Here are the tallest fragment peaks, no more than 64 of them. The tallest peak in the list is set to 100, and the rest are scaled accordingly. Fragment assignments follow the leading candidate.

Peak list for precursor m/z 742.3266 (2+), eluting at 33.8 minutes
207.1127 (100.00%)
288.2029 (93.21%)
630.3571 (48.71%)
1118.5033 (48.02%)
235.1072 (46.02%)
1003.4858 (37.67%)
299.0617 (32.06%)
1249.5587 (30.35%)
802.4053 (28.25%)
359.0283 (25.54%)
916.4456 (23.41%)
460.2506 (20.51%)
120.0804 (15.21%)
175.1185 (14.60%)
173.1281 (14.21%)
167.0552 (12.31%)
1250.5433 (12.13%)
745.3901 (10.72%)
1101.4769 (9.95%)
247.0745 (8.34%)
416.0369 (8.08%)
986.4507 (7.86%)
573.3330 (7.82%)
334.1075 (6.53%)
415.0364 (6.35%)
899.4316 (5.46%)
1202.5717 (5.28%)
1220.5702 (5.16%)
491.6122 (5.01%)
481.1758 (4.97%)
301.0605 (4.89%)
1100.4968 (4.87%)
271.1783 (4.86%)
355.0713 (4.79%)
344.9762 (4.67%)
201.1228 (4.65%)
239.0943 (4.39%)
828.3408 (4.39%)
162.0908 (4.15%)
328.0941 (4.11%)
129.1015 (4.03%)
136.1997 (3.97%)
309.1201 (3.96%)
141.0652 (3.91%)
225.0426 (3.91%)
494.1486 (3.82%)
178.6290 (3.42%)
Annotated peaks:
Imm-F 120.0804
y1 175.1185
a2 207.1127
b2 235.1072
int. MD 247.0745
y2-NH3 271.1783
y2 288.2029
int. MDS 334.1075
y4 460.2506
b4 481.1758
y5 573.3330
y6 630.3571
y7 745.3901
y8 802.4053
y9-NH3 899.4316
y9 916.4456
y10-NH3 986.4507
y10 1003.4858
y11-H2O 1100.4968
y11-NH3 1101.4769
y11 1118.5033
y12 1249.5587
Proposed peptide: SFMDSNGDGIGDLR (99%)
Mass error: -1.5 ppm
Bonds covered: 11 of 13
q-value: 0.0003
Order not fixed by the main ion series: S1-F2, G11-D12

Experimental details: For digestion, trypsin was used. Instrument = Q Exactive HF; fragmentation = HCD.